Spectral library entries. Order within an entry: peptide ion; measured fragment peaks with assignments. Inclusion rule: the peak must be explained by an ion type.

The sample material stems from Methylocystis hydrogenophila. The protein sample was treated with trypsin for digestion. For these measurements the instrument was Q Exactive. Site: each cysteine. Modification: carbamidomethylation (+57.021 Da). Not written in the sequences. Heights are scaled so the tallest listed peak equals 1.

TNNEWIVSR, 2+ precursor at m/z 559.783
• 84.045 → 0.16 = imm. E-H2O
• 86.097 → 1.00 = imm. L/I
• 87.056 → 0.14 = imm. N
• 102.055 → 0.11 = imm. E
• 158.092 → 0.09 = y1-NH3
• 159.092 → 0.26 = imm. W
• 175.119 → 0.79 = y1
• 188.103 → 0.09 = a2
• 198.087 → 0.11 = b2-H2O
• 199.071 → 0.11 = b2-NH3
• 216.098 → 0.56 = b2
• 244.092 → 0.10 = NE internal
• 262.151 → 0.30 = y2
• 313.114 → 0.09 = b3-NH3
• 330.138 → 0.09 = b3
• 361.220 → 0.43 = y3
• 442.156 → 0.09 = b4-NH3
• 459.184 → 0.09 = b4
• 474.303 → 0.54 = y4
• 551.275 → 0.13 = precursor-NH3++
• 660.384 → 0.74 = y5
• 789.427 → 0.23 = y6
• 886.445 → 0.09 = y7-NH3
• 903.468 → 0.50 = y7
Reliability: 0.99

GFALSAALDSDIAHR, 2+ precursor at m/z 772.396
• 110.071 → 0.07 = imm. H
• 120.081 → 0.22 = imm. F
• 141.065 → 0.09 = SA-H2O internal
• 159.076 → 0.10 = SA internal
• 175.119 → 0.42 = y1
• 177.102 → 0.23 = a2
• 185.129 → 0.09 = AL internal
• 201.124 → 0.15 = LS internal
• 205.097 → 0.55 = b2
• 219.113 → 0.07 = FA internal
• 276.134 → 1.00 = b3
• 312.179 → 0.11 = y2
• 383.216 → 0.16 = y3
• 496.299 → 0.25 = y4
• 529.275 → 0.09 = b6-H2O
• 578.293 → 0.15 = y11++
• 618.324 → 0.08 = b7
• 698.358 → 0.30 = y6
• 813.385 → 0.49 = y7
• 828.420 → 0.08 = b9-H2O
• 926.468 → 0.50 = y8
• 997.507 → 0.69 = y9
• 1068.542 → 0.48 = y10
• 1155.575 → 0.91 = y11
• 1268.655 → 0.12 = y12
Reliability: 0.99

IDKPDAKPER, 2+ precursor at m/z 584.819
• 84.045 → 0.08 = imm. E-H2O
• 84.081 → 0.26 = imm. K-NH3
• 86.097 → 0.28 = imm. L/I
• 102.055 → 0.04 = imm. E
• 175.119 → 0.12 = y1
• 229.119 → 0.05 = b2
• 401.214 → 0.15 = y3
• 406.717 → 0.27 = y7++
• 412.218 → 0.05 = KPDA internal
• 462.251 → 0.04 = y8-NH3++
• 470.764 → 0.65 = y8++
• 528.278 → 0.19 = y9++
• 529.309 → 0.05 = y4
• 569.288 → 0.02 = b5
• 575.808 → 0.36 = precursor-H2O++
• 600.345 → 0.22 = y5
• 715.375 → 0.10 = y6
• 768.430 → 0.04 = b7
• 812.425 → 1.00 = y7
Reliability: 0.99

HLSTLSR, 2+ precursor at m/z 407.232
• 60.045 → 0.02 = imm. S
• 86.097 → 0.07 = imm. L/I
• 110.072 → 1.00 = imm. H
• 112.087 → 0.02 = imm. R-NH3
• 158.093 → 0.03 = y1-NH3
• 175.119 → 0.12 = y1
• 223.155 → 0.50 = a2
• 245.125 → 0.04 = y2-NH3
• 251.150 → 0.37 = b2
• 358.209 → 0.02 = y3-NH3
• 398.227 → 0.11 = precursor-H2O++
• 398.724 → 0.03 = precursor-NH3++
• 476.283 → 0.04 = y4
• 545.304 → 0.02 = y5-H2O
• 563.315 → 0.59 = y5
• 658.390 → 0.02 = y6-H2O
• 676.398 → 0.27 = y6
Reliability: 0.99